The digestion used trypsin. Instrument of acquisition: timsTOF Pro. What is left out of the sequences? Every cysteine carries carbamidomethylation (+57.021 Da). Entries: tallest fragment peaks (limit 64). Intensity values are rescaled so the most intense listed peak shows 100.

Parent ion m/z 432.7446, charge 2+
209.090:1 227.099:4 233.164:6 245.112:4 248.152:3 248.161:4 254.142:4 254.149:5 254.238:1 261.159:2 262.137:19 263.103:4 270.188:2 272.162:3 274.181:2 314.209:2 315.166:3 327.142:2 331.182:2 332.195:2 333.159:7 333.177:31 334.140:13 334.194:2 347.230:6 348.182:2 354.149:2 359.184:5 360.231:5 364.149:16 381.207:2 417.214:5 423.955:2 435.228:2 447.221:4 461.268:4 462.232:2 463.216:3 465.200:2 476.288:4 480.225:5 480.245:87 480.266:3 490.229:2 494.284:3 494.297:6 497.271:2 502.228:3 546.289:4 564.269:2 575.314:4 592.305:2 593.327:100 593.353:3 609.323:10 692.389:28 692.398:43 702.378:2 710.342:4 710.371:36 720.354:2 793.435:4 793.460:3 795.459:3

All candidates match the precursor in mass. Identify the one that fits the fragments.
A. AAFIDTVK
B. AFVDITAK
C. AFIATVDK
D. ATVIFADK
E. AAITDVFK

Answer: D, ATVIFADK.

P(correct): 0.99
What each peak is: int(IF-CO) at 233.164, y2-NH3 at 245.112, b3-H2O at 254.149, int(IF) at 261.159, y2 at 262.137, b3 at 272.162, int(TVI) at 314.209, y3-H2O at 315.166, int(IFA) at 332.195, y3 at 333.177, int(FAD) at 334.140, int(IFAD) at 447.221, y4-H2O at 462.232, y4-NH3 at 463.216, y4 at 480.245, y5-H2O at 575.314, y5 at 593.327, y6 at 692.398, y7 at 793.435